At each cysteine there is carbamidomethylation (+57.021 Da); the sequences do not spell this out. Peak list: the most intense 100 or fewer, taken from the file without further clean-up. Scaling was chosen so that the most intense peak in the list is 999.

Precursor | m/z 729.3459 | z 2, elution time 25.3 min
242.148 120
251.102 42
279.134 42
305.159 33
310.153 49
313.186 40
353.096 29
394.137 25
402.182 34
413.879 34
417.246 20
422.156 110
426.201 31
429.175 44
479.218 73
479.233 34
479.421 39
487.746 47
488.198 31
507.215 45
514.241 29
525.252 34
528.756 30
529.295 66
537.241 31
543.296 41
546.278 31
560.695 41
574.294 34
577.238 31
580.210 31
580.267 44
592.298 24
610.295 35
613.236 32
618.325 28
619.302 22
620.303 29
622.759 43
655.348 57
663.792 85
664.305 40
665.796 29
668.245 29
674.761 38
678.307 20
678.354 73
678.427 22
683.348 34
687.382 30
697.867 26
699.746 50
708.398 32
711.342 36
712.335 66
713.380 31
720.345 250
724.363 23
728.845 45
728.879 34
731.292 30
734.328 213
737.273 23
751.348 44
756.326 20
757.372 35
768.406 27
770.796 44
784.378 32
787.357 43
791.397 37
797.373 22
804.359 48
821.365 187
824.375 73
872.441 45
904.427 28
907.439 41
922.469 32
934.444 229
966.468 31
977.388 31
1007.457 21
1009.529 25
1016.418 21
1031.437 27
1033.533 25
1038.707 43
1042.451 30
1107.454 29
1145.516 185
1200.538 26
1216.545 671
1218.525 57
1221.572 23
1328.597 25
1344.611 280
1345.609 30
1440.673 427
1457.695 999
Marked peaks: y3 +IER at 417.246, y5 +SD at 619.302, y6 +D at 734.328, y7 +S at 821.365, y8 +L at 934.444, y11 +N(-nh3)GG at 1145.516, y12 +A at 1216.545, y13 +Q at 1344.611, b2 +IQ at 242.148, b3 +A at 313.186, b8 at 724.363, y7-H2O^2 at 402.182, y13-H2O^2 at 663.792, y13-NH3^2 at 664.305, b6-NH3 at 507.215, b7-NH3 at 620.303, p-H2O^2 at 720.345, p at 1457.695, y13 M+1 at 1345.609
Candidate sequences:
- IQAN(-nh3)GGLSDSDIER (70%)
Observed mass: 1456.677 Da

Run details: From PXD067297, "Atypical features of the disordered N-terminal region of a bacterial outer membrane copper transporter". Species of origin: Caulobacter vibrioides NA1000. Periplasmic/OM extraction with Zwittergent, FASP digestion with trypsin or trypsin/Glu-C, nanoElute C18 column, timsTOF Pro PASEF, Mascot search. Conditions of this sample: strain: NA1000; medium: PYE. The peptides result from digestion with trypsin. The measurements were made on timsTOF Pro.